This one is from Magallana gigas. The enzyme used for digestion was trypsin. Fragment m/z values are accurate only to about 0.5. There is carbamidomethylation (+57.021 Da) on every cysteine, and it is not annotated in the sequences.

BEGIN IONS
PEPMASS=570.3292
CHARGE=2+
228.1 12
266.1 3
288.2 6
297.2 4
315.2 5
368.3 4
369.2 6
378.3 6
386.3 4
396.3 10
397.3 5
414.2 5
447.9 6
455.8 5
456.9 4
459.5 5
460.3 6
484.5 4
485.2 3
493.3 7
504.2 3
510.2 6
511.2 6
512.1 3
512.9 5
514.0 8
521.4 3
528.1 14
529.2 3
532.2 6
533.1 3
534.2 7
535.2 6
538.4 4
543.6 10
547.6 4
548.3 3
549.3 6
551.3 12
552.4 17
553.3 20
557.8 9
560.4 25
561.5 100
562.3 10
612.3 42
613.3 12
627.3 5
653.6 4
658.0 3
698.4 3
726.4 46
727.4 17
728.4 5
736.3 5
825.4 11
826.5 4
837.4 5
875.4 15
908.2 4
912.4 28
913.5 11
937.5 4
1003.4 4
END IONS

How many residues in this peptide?
Peptide length = 10 residues.

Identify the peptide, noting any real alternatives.
LNSVNPNLIR
P(correct): 99%
Lower-ranked matches: none close

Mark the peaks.
561.5 (prec-H2O++); 726.4 (y6+); 612.3 (y5+); 912.4 (y8+); 727.4 (y6+ isotope); 528.1 (b5+); 228.1 (b2+); 613.3 (y5+ isotope); 825.4 (y7+); 913.5 (y8+ isotope); 396.3 (b4-H2O+); 288.2 (y2+); 511.2 (b5-NH3+); 510.2 (b5-H2O+); 414.2 (b4+); 315.2 (b3+); 937.5 (a9+); 297.2 (b3-H2O+); 826.5 (y7+ isotope); 386.3 (a4+); 529.2 (b5+ isotope)

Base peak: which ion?
The identity of the m/z 561.5 peak is prec-H2O++: the whole peptide after loss of water.

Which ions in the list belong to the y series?
y2, y5, y6, y7 and y8.

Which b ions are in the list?
b2, b3, b4 and b5.

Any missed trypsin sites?
Zero.